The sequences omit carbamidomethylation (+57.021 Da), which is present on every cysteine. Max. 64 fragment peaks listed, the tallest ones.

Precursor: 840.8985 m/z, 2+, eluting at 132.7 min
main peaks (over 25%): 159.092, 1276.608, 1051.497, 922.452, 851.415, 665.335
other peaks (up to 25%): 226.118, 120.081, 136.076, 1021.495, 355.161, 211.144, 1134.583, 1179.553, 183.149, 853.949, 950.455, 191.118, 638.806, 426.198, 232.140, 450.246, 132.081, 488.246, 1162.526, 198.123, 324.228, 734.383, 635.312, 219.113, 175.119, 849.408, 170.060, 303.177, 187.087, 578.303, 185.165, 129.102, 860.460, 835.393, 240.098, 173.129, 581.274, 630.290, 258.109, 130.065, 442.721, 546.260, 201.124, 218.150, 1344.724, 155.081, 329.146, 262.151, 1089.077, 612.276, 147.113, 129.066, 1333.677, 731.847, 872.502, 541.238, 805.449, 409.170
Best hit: AFWPQEAWSQFAGR
Probability correct: 0.99
Also possible: -
Molecular formula: C80H105N21O20; Monoisotopic mass: 1679.7845 Da; Backbone bonds with an ion: 12 of 13; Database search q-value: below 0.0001; From protein: Squalene synthase (fdft1, A0A8C4F7X0); Residues: 229-242; Species: Dicentrarchus labrax
Ions assigned: 120.081: F immonium, 129.066: int. AG, 159.092: W immonium, 175.119: y1, 191.118: a2, 198.123: int. PQ-CO, 219.113: b2, 226.118: int. PQ, 232.140: y2, 240.098: int. QE-H2O, 258.109: int. QE, 303.177: y3, 329.146: int. QEA, 355.161: int. PQE, 426.198: int. PQEA, 450.246: y4, 541.238: int. WPQE, 578.303: y5, 581.274: y10-H2O++, 612.276: int. PQEAW, 630.290: y11-NH3++, 638.806: y11++, 665.335: y6, 731.847: y12++, 851.415: y7, 922.452: y8, 1051.497: y9, 1162.526: y10-NH3, 1179.553: y10, 1276.608: y11

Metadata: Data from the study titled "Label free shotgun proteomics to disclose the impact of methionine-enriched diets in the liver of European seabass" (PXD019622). Organism(s): Dicentrarchus labrax. Experimental condition: material: liver; time: 85 days of feeding. The proteins underwent trypsin digestion. Which instrument? Q Exactive.